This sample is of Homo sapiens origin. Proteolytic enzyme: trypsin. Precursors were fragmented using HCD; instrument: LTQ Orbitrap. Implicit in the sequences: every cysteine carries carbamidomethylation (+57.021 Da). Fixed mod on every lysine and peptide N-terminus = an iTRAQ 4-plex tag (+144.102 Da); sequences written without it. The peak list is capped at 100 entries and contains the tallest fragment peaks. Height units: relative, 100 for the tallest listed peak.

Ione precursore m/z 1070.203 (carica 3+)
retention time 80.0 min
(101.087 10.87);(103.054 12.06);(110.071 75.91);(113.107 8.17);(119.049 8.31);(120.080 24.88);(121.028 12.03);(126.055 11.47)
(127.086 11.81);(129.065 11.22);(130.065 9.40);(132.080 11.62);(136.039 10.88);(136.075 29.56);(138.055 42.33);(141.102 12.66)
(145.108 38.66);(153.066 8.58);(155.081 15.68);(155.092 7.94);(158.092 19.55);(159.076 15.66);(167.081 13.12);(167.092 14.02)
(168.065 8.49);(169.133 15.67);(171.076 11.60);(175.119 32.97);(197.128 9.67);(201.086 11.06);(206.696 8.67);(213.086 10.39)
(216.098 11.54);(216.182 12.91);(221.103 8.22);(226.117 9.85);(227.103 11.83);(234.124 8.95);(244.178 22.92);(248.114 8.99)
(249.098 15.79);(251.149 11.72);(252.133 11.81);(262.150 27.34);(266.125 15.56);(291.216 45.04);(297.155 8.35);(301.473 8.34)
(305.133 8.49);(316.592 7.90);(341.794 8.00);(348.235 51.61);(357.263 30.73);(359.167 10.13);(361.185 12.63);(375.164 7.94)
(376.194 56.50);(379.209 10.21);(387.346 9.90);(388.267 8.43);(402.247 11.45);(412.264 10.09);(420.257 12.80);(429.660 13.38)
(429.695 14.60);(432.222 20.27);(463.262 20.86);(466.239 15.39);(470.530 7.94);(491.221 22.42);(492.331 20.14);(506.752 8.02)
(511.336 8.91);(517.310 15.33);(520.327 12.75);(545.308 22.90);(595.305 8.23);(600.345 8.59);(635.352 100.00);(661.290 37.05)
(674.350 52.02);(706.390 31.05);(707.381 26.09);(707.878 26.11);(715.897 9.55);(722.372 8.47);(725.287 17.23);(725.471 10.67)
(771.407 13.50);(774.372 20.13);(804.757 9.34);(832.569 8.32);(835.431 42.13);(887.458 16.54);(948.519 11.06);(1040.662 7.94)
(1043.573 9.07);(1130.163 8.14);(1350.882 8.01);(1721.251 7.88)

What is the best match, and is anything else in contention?
VLYDAEISQIHQSVTDTNVILSM[Oxidation]DNSR
Estimated confidence: 99%
Not ruled out: none found

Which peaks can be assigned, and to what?
* 110.071 = immonium H
* 136.075 = immonium Y
* 145.108 = cleaved tag
* 158.092 = y1-NH3
* 175.119 = y1
* 216.182 = a1
* 244.178 = b1
* 262.150 = y2
* 357.263 = b2
* 359.167 = y3-NH3
* 376.194 = y3
* 379.209 = int QIH
* 466.239 = int SQIH
* 491.221 = y4
* 492.331 = a3
* 520.327 = b3
* 635.352 = b4
* 661.290 = y6-CH4SO
* 706.390 = b5
* 707.381 = b11++
* 707.878 = b11++ M+1
* 725.287 = y6
* 771.407 = b12++
* 774.372 = y7-CH4SO
* 835.431 = b6
* 887.458 = y8-CH4SO
* 948.519 = b7

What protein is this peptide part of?
Keratin, type II cytoskeletal 2 epidermal (KRT2, P35908), residues 315 to 341.

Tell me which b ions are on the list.
b1, b2, b3, b4, b5, b6, b7, b11 and b12.

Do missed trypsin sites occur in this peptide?
No.